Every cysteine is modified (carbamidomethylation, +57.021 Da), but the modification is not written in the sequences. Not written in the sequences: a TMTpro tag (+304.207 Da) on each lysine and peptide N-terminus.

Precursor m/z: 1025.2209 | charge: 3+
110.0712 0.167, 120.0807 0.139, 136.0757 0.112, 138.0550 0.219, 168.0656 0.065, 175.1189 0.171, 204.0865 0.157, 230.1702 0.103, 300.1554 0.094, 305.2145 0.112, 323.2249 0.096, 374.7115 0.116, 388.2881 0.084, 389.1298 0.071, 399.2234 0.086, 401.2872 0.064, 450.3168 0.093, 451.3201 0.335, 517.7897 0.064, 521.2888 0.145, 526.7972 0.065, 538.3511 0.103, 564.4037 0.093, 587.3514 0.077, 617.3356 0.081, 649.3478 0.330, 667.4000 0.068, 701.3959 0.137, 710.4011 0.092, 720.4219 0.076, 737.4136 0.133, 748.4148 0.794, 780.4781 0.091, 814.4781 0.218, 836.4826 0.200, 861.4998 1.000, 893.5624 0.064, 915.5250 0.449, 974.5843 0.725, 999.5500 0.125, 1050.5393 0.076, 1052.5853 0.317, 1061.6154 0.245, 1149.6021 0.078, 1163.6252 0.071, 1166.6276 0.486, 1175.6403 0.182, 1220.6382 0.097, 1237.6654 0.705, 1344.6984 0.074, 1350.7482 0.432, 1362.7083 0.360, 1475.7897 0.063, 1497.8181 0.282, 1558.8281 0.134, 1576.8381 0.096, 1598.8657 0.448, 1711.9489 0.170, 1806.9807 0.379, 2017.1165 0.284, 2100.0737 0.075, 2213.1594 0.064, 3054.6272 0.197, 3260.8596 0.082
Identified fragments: 110.07 is immonium H, 120.08 is immonium F, 175.12 is y_1, 300.16 is GEI internal, 305.21 is whole tag, 389.13 is SDGE internal, 401.29 is y_3, 517.79 is y_9-H2O^2, 521.29 is b_2, 526.80 is y_9^2, 587.35 is y_5, 649.35 is b_3, 701.40 is y_6, 720.42 is a_4, 748.41 is b_4, 814.48 is y_7, 861.50 is b_5, 915.53 is y_8, 974.58 is b_6, 1050.54 is y_19^2, 1052.59 is y_9, 1061.62 is b_7, 1149.60 is y_10-NH3, 1163.63 is y_21^2, 1166.63 is y_10, 1220.64 is y_11-NH3, 1237.67 is y_11, 1344.70 is b_10-H2O, 1350.75 is y_12, 1362.71 is b_10, 1475.79 is b_11, 1497.82 is y_13, 1558.83 is b_12-H2O, 1576.84 is b_12, 1598.87 is y_14, 1711.95 is y_15, 2100.07 is y_19, 2213.16 is y_20
Sequence: TDQVLLSDGEITFLANHTLNGEILR (very strong)
PTMs: only the fixed ones
Molecular formula: C129[13C]7H222N34[15N]2O44
Theoretical neutral mass: 3072.6416 Da
Error: -0.2 ppm
Share of listed intensity explained: 72%
Bonds covered: 19 of 24
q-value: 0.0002
Precursor neutral mass: 3072.641 Da
Order not fixed by the main ion series: T1-D2, D8-E10, G21-E22

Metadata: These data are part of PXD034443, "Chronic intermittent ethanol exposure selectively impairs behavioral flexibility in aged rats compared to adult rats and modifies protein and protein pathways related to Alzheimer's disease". The sample under study is from Rattus norvegicus. The sample: material: hippocampus; time: aged (70 weeks old at start); tmt mix: ethanol gavage and water gavage rats; fraction: 24. For digestion, trypsin was used. The experiment used Q Exactive HF as its mass spectrometer.